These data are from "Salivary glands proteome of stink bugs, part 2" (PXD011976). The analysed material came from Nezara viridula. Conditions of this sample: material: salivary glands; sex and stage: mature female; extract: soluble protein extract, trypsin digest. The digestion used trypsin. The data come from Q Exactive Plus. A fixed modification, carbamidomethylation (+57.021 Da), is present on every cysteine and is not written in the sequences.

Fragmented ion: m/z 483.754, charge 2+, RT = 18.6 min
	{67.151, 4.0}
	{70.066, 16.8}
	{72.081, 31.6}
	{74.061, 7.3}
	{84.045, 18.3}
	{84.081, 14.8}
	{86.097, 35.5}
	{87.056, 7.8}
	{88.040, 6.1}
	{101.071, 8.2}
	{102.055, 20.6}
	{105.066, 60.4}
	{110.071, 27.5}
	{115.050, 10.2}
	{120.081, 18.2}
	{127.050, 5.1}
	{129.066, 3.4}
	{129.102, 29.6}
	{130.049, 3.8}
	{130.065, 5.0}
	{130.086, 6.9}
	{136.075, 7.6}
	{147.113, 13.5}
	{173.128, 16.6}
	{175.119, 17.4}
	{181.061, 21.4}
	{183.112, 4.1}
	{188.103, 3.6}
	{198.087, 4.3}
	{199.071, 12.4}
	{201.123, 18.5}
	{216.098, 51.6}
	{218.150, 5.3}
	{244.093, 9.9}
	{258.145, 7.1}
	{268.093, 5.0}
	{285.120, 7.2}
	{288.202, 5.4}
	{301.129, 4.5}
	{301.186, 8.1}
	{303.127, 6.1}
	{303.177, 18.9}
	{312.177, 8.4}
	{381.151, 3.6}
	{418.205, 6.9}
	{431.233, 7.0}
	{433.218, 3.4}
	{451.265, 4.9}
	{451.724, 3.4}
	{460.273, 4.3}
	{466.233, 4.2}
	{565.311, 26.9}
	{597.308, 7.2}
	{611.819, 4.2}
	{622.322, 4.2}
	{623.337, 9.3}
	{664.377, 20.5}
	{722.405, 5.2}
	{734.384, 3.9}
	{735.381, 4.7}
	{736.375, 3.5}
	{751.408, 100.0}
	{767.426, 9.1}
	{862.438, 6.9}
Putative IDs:
- SQSVNYLR: 0.99
Chemical formula: C41H67N13O14
Calculated mass: 965.4930 Da
Backbone bonds with an ion: 6 of 7
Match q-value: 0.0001
Protein: Charged multivesicular body protein 1b (NEZAVI_LOCUS870, A0A9P0E201)
Protein's organism: Nezara viridula
Observed mass: 965.493 Da
Order not fixed by the main ion series: S1-Q2
Assigned peaks:
- 175.119: y1
- 288.202: y2
- 451.265: y3
- 565.311: y4
- 664.377: y5
- 751.408: y6
- 216.098: b2
- 303.127: b3
- 734.384: y6-17
- 862.438: y7-17
- 431.233: y7-18^2+
- 198.087: b2-18
- 199.071: b2-17
- 285.120: b3-18
- 188.103: a2
- 72.081: imm. V
- 84.045: imm. Q-17
- 86.097: imm. L/I
- 87.056: imm. N
- 101.071: imm. Q
- 136.075: imm. Y